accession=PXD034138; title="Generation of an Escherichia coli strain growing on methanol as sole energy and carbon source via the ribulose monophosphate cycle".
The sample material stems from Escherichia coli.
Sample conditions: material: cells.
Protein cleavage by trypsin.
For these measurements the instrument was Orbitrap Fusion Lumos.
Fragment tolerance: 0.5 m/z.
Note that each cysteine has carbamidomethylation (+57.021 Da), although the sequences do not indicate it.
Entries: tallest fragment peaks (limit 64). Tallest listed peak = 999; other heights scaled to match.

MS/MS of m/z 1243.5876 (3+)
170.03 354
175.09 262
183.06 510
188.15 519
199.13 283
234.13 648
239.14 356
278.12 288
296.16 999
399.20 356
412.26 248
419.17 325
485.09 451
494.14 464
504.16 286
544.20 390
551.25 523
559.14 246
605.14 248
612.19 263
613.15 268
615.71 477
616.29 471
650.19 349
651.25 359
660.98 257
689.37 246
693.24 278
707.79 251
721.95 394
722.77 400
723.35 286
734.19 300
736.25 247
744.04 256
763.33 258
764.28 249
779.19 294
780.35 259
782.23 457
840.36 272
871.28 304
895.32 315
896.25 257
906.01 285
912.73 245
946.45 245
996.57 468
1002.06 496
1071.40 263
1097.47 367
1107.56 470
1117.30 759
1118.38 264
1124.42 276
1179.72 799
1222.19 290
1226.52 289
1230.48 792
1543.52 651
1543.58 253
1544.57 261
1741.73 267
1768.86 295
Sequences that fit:
1) VTLLGDYAHTHGYDVVAYGNTGTQAQTDNDGFLSK, good
Modified residues: none; Chemical formula: C163H242N44O57; Error: +0.5 ppm; Intensity explained: 25%; Bonds covered: 9 of 34; Neutral mass: 3727.741 Da
Ion assignments:
m/z 296.16: b3-H2O
m/z 1543.52: b14
m/z 234.13: y2
m/z 551.25: y5
m/z 183.06: b2-H2O
m/z 996.57: y9
m/z 494.14: y4
m/z 895.32: y8
m/z 871.28: b16^2+
m/z 1124.42: y10
m/z 1741.73: b16
m/z 1071.40: b10
m/z 605.14: b17^3+ or b11^2+